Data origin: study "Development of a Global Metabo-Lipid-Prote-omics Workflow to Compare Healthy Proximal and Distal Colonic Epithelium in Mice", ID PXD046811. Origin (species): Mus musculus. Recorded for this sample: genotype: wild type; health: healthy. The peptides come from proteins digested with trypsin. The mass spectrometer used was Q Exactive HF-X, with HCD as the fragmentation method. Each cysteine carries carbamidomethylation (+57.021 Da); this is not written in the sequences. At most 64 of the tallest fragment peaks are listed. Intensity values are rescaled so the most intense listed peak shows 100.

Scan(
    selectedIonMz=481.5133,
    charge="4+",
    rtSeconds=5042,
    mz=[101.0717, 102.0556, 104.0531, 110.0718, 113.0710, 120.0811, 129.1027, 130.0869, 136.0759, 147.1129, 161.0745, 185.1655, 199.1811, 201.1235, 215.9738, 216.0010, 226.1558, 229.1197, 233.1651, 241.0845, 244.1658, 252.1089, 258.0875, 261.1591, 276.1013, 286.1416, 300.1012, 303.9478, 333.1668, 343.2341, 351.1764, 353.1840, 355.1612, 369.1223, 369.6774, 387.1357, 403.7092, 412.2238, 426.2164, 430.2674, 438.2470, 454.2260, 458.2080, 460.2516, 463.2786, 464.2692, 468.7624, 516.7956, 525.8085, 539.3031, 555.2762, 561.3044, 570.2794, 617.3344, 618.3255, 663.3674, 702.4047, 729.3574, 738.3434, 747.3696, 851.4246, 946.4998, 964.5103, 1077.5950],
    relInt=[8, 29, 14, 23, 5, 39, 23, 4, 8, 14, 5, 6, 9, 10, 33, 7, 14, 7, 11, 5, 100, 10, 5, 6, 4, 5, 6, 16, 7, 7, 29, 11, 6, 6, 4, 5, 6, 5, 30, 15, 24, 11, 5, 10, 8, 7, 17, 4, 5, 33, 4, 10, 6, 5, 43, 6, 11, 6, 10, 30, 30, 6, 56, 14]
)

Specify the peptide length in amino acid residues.
Peptide length = 17 residues.

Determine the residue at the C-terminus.
Lysine (K).

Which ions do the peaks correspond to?
147.1129	y1 +K
244.1658	y2 +P
343.2341	y3 +V
430.2674	y4 +S
561.3044	y5 +M
618.3255	y6 +G
747.3696	y7 +E
738.3434	b6
369.6774	b6^2
851.4246	b7 +L
426.2164	b7^2
964.5103	b8 +L
1077.5950	b9 +L
539.3031	b9^2
129.1027	y1-18
130.0869	y1-17
226.1558	y2-18
729.3574	y7-18
946.4998	b8-18
201.1235	internal DL-28
229.1197	internal DL
276.1013	internal GMS
286.1416	internal VEG
102.0556	Imm-E
104.0531	Imm-M
110.0718	Imm-H

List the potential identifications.
KLHDEDLLLVEGMSVPK [almost certain, 99%]

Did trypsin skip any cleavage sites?
No cut occurred after K1, so the count is 1.